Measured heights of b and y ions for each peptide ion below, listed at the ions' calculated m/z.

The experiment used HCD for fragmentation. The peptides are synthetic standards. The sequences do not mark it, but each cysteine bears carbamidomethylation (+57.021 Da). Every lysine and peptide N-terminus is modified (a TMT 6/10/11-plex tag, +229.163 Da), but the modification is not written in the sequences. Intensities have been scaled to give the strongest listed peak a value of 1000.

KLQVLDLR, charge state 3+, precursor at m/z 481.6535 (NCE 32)
175.119, 30 y(1)
288.203, 430 y(2)
294.218, 10 b(1)²⁺
414.789, 60 b(3)²⁺
464.323, 50 b(4)²⁺
520.865, 30 b(5)²⁺
578.379, 1000 b(6)²⁺
615.382, 10 y(5)
634.921, 20 b(7)²⁺

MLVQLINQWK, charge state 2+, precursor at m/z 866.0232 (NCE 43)
361.211, 1000 b(1)
376.276, 430 y(1)
474.295, 850 b(2)
562.355, 300 y(2)
573.363, 500 b(3)
690.414, 100 y(3)
701.422, 590 b(4)
804.457, 180 y(4)
814.506, 280 b(5)
917.541, 70 y(5)
927.590, 80 b(6)
1030.625, 40 y(6)
1041.633, 50 b(7)
1158.683, 20 y(7)
1169.691, 20 b(8)
1257.752, 10 y(8)

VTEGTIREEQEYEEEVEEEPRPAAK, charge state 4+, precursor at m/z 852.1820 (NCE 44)
290.190, 70 y(6)³⁺
308.205, 60 y(4)²⁺
329.239, 390 b(1)
376.276, 370 y(1)
386.256, 80 y(5)²⁺
430.286, 210 b(2)
434.782, 490 y(6)²⁺
447.313, 310 y(2)
493.795, 40 b(7)²⁺
499.303, 20 y(7)²⁺
518.350, 240 y(3)
558.317, 60 b(8)²⁺
559.329, 210 b(3)
563.825, 40 y(8)²⁺
615.403, 1000 y(4)
616.350, 150 b(4)
622.838, 60 b(9)²⁺
677.880, 40 y(10)²⁺
686.867, 90 b(10)²⁺
717.398, 380 b(5)
742.401, 50 y(11)²⁺
751.388, 290 b(11)²⁺
806.923, 40 y(12)²⁺
830.482, 140 b(6)
832.920, 100 b(12)²⁺
868.557, 140 y(6)
897.441, 180 b(13)²⁺
952.976, 40 y(14)²⁺
961.963, 130 b(14)²⁺
1017.497, 50 y(15)²⁺
1026.484, 160 b(15)²⁺
1255.684, 50 y(9)

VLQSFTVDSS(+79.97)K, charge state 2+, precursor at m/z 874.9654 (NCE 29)
329.239, 910 b(1)
376.276, 1000 y(1)
442.323, 620 b(2)
570.381, 470 b(3)
630.306, 310 y(3)
657.413, 330 b(4)
745.333, 100 y(4)
804.482, 400 b(5)
905.529, 220 b(6)
1004.598, 170 b(7)
1119.625, 920 b(8)

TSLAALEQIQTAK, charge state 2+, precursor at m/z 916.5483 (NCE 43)
331.218, 620 b(1)
376.276, 760 y(1)
418.250, 1000 b(2)
447.313, 410 y(2)
531.334, 740 b(3)
548.361, 330 y(3)
602.371, 1000 b(4)
673.408, 850 b(5)
676.419, 210 y(4)
786.492, 320 b(6)
789.503, 100 y(5)
915.535, 360 b(7)
917.562, 60 y(6)
1043.593, 230 b(8)
1046.604, 60 y(7)
1156.677, 50 b(9)
1159.688, 30 y(8)
1230.725, 30 y(9)
1284.736, 30 b(10)
1301.763, 20 y(10)

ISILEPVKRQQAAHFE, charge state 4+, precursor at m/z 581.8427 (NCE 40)
148.060, 220 y(1)
295.129, 500 y(2)
343.254, 190 b(1)
430.286, 260 b(2)
432.188, 90 y(3)
498.997, 40 b(9)³⁺
503.225, 10 y(4)
513.958, 40 y(11)³⁺
541.683, 20 b(10)³⁺
543.370, 420 b(3)
584.370, 200 b(11)³⁺
608.049, 650 b(12)³⁺
631.728, 1000 b(13)³⁺
656.454, 260 b(4)
669.942, 30 b(8)²⁺
677.414, 340 b(14)³⁺
726.437, 20 b(15)³⁺
770.433, 80 y(11)²⁺
785.497, 290 b(5)
876.051, 40 b(11)²⁺
891.497, 20 y(13)²⁺
911.569, 100 b(12)²⁺
947.088, 90 b(13)²⁺
991.555, 20 y(15)²⁺

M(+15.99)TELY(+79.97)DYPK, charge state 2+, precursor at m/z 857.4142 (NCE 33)
376.276, 240 y(1)
377.206, 150 b(1)
473.328, 700 y(2)
478.253, 90 b(2)
607.296, 100 b(3)
636.392, 1000 y(3)
720.380, 60 b(4)
751.419, 80 y(4)
994.448, 80 y(5)
1078.437, 240 b(6)
1107.532, 140 y(6)
1236.575, 30 y(7)
1241.500, 90 b(7)
1337.623, 100 y(8)

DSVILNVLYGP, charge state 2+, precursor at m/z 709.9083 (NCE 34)
116.071, 410 y(1)
173.092, 580 y(2)
336.155, 130 y(3)
345.197, 30 b(1)
432.229, 30 b(2)
531.298, 250 b(3)
644.382, 670 b(4)
757.466, 380 b(5)
871.509, 1000 b(6)
970.577, 590 b(7)
1083.661, 300 b(8)
1246.724, 30 b(9)
1303.746, 20 b(10)

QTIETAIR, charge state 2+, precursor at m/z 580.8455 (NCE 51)
175.119, 1000 y(1)
288.203, 80 y(2)
358.229, 500 b(1)
359.240, 170 y(3)
459.276, 710 b(2)
460.288, 320 y(4)
572.361, 300 b(3)
589.330, 40 y(5)
701.403, 430 b(4)
702.414, 190 y(6)
802.451, 110 b(5)
803.462, 60 y(7)

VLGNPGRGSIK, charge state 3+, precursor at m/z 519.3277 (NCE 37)
245.184, 20 y(2)²⁺
329.239, 460 b(1)
376.276, 610 y(1)
395.261, 40 y(5)²⁺
442.323, 180 b(2)
462.285, 290 b(7)²⁺
472.298, 230 y(7)²⁺
489.360, 230 y(2)
490.796, 40 b(8)²⁺
499.344, 250 b(3)
529.319, 50 y(8)²⁺
534.312, 80 b(9)²⁺
557.830, 280 y(9)²⁺
576.392, 180 y(3)
590.854, 80 b(10)²⁺
613.387, 950 b(4)
614.372, 1000 y(10)²⁺
633.413, 740 y(4)
710.440, 10 b(5)
767.461, 110 b(6)
943.589, 30 y(7)
1114.653, 20 y(9)
1227.737, 30 y(10)